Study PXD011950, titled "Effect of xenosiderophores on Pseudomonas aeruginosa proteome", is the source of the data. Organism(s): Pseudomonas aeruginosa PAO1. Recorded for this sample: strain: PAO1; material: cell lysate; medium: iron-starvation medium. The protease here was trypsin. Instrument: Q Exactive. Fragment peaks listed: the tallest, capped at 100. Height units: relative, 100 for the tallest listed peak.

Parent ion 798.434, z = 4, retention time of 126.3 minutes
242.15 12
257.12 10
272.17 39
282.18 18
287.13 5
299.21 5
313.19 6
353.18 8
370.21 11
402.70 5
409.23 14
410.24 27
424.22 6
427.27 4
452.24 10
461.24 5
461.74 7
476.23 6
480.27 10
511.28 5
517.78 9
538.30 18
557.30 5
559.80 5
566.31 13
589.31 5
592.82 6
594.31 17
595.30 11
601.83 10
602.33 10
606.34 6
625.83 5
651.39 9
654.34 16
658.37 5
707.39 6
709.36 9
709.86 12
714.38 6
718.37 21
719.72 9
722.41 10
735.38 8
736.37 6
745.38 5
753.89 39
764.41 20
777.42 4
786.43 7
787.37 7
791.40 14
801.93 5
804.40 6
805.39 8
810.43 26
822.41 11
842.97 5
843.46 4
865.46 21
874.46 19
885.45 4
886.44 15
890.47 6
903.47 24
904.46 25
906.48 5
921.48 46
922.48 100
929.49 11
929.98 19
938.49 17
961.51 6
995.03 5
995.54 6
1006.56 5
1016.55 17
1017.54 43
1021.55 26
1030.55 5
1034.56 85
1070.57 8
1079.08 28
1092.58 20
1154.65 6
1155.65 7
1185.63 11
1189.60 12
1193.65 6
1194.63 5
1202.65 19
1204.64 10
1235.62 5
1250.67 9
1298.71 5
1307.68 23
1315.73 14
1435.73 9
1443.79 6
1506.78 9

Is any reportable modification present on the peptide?
No reportable modification.

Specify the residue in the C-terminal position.
Arginine, symbol R.

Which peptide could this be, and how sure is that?
QAGVHIESVLPALQQLAQGGTAVGTGINAHPR
Confidence: firm

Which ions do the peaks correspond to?
- 242.15: int LQ
- 257.12: b3
- 272.17: y2
- 282.18: int LPA
- 287.13: int GGTA
- 313.19: int ALQ
- 370.21: int LQQ
- 402.70: b8-H2O^2+
- 409.23: y3
- 410.24: int PALQ
- 452.24: b9-H2O^2+
- 461.24: b9^2+
- 461.74: y9^2+
- 476.23: b5-NH3
- 480.27: y4
- 511.28: y10^2+
- 517.78: b10^2+
- 538.30: int PALQQ
- 557.30: b11-H2O^2+
- 566.31: b11^2+
- 589.31: b6-NH3
- 592.82: b12-H2O^2+
- 594.31: y5
- 601.83: b12^2+
- 602.33: b12^2+ M+1
- 606.34: b6
- 625.83: y13^2+
- 651.39: int PALQQL
- 654.34: y14^2+
- 658.37: b13^2+
- 707.39: y6
- 709.36: y15-H2O^2+
- 709.86: y15-NH3^2+
- 718.37: y15^2+
- 719.72: y22^3+
- 735.38: b7
- 745.38: y16-NH3^2+
- 753.89: y16^2+
- 764.41: y7
- 777.42: b15-H2O^2+
- 786.43: b15^2+
- 804.40: b8-H2O
- 805.39: b8-NH3
- 810.43: y17^2+
- 822.41: b8
- 842.97: b16^2+
- 865.46: y8
- 874.46: y18^2+
- 903.47: b9-H2O
- 921.48: b9
- 922.48: y9
- 929.49: y19-H2O^2+
- 929.98: y19-NH3^2+
- 938.49: y19^2+
- 995.03: y20^2+
- 995.54: y20^2+ M+1
- 1016.55: b10-H2O
- 1017.54: b10-NH3
- 1021.55: y10
- 1030.55: y21^2+
- 1034.56: b10
- 1070.57: y22-NH3^2+
- 1079.08: y22^2+
- 1092.58: y11
- 1185.63: b12-NH3
- 1193.65: y12
- 1202.65: b12
- 1250.67: y13
- 1298.71: b13-NH3
- 1307.68: y14
- 1315.73: b13
- 1435.73: y15
- 1443.79: b14
- 1506.78: y16